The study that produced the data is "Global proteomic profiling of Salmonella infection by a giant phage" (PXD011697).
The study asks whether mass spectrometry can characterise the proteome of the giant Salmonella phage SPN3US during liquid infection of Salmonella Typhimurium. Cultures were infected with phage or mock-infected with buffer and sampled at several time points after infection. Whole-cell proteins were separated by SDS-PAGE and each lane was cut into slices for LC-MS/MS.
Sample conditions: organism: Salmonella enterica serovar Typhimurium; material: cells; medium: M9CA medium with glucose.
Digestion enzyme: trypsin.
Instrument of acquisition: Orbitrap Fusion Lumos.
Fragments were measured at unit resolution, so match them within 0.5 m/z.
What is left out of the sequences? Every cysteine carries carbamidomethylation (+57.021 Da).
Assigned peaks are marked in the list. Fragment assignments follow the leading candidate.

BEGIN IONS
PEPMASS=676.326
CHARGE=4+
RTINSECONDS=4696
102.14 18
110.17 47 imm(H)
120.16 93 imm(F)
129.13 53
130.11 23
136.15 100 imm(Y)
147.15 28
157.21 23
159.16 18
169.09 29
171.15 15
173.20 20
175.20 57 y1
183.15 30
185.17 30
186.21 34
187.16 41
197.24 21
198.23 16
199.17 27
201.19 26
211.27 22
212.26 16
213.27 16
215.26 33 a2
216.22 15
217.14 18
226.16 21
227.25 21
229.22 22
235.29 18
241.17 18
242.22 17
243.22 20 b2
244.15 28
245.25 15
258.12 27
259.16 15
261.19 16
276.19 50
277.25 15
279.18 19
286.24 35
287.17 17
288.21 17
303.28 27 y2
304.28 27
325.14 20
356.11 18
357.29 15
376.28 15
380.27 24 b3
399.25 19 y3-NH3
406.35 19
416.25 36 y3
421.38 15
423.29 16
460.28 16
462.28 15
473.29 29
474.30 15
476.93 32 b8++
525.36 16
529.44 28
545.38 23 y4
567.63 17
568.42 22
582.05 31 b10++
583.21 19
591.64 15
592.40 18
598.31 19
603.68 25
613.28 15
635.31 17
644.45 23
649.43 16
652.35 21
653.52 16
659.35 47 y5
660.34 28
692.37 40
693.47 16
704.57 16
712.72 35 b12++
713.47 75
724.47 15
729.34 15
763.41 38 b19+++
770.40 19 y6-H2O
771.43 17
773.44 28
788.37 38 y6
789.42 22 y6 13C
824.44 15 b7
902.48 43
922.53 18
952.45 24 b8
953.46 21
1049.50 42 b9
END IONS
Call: LEHYSGHQPIFDLYDVENEIQR - secure, 99%
Mods: none
Elemental formula: C121H176N32O39
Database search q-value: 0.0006
Observed mass: 2701.275 Da
Stretches of unproven order: L1-E2, Y4-H7, F11-D12, L13-V16